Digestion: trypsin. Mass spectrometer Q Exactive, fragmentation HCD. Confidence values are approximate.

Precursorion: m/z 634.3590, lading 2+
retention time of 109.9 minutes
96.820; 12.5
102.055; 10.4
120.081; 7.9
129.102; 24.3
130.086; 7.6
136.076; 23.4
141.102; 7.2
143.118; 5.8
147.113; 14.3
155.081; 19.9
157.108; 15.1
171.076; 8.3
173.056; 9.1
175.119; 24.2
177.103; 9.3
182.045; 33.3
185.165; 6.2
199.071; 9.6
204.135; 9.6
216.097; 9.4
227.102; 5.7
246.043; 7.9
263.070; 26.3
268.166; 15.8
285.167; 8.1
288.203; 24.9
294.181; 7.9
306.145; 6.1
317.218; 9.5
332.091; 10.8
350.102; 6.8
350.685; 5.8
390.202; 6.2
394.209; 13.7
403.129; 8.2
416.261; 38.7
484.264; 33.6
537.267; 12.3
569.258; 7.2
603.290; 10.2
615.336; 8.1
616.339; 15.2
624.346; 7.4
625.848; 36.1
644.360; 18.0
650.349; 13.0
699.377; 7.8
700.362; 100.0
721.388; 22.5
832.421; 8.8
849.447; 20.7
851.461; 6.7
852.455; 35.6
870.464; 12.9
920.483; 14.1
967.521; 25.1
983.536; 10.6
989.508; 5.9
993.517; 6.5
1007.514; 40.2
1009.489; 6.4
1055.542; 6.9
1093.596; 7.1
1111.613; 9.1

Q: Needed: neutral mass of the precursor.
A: 1266.703 Da [(m/z − 1.00728) × 2].

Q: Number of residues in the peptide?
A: 10 residues.

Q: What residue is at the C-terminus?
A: Arginine, written R.

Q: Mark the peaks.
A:
m/z 175.119: y1 +R
m/z 416.261: y3 +LQ
m/z 1111.613: y9
m/z 285.167: b2 +RQ
m/z 624.346: b5 +PLE
m/z 852.455: b7 +LD
m/z 1093.596: b9 +LQ
m/z 157.108: y1-H2O
m/z 625.848: precursor-NH3^2
m/z 102.055: Imm-E

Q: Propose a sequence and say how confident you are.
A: RQPLELDLQR
Confidence: 0.99
Could also be: none
Looks chimeric with: DM[Oxidation]SAQALNEFK/2 at m/z 635.29, with y1 147.113, b2 263.070, y2 294.181, b3 350.102, y4 537.267, y5 650.349, y6 721.388, y7 849.447, y8 920.483, y9 1007.514